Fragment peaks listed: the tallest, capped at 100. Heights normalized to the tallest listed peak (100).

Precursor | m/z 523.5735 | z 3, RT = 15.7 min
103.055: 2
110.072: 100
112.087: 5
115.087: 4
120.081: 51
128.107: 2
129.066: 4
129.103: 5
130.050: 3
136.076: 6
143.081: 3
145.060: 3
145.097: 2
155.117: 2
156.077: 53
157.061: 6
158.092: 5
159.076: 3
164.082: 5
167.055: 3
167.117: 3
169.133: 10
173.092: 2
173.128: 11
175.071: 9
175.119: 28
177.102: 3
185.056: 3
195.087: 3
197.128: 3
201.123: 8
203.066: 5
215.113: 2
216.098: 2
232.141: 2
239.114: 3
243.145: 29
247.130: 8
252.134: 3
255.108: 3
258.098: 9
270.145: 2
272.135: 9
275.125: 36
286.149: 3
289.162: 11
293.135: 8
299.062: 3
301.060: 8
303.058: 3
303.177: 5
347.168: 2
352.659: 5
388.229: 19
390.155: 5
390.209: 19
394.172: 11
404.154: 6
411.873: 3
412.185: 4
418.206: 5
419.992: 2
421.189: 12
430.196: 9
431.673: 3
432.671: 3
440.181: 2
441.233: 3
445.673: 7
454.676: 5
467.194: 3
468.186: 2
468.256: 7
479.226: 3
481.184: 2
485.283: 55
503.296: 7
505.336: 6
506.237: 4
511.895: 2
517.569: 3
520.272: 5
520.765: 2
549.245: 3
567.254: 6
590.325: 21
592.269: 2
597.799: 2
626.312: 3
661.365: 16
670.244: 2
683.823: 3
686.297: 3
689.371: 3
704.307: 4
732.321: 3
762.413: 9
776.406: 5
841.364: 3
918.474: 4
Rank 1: DSDGHGTHTASISAGR
Assignment confidence: 0.99
Modifications: none
Calculated mass: 1567.6975 Da
Bonds covered: 12 of 15
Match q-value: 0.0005
Residues the ladder does not order: D1-S2, H5-T7
Marked peaks: Imm-H = 110.072, Imm-R-NH3 = 112.087, int. AG = 129.066, int. TA-CO = 145.097, y1-NH3 = 158.092, int. GT = 159.076, int. TA = 173.092, int. SI-CO = 173.128, a2 = 175.071, y1 = 175.119, b2-H2O = 185.056, int. GH = 195.087, int. SI = 201.123, b2 = 203.066, y2-NH3 = 215.113, int. SAG = 216.098, y2 = 232.141, int. TH = 239.114, y5-H2O^2+ = 243.145, y3-NH3 = 286.149, y3 = 303.177, y4 = 390.209, b8^2+ = 404.154, y9-H2O^2+ = 441.233, b9-H2O^2+ = 445.673, b9^2+ = 454.676, b10-H2O^2+ = 481.184, y5-H2O = 485.283, y5 = 503.296, parent-H2O^3+ = 517.569, y11-H2O^2+ = 520.272, y11-NH3^2+ = 520.765, y6 = 590.325, y12^2+ = 597.799, y13^2+ = 626.312, y7 = 661.365, b7 = 670.244, y14^2+ = 683.823, y8 = 762.413

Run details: Sample source (organism): Arabidopsis thaliana. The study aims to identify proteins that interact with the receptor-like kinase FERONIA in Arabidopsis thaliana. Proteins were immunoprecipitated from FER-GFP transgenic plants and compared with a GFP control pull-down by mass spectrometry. Proteins were subjected to digestion with trypsin. Mass spectrometer: Q Exactive HF-X. Fragmentation method: HCD.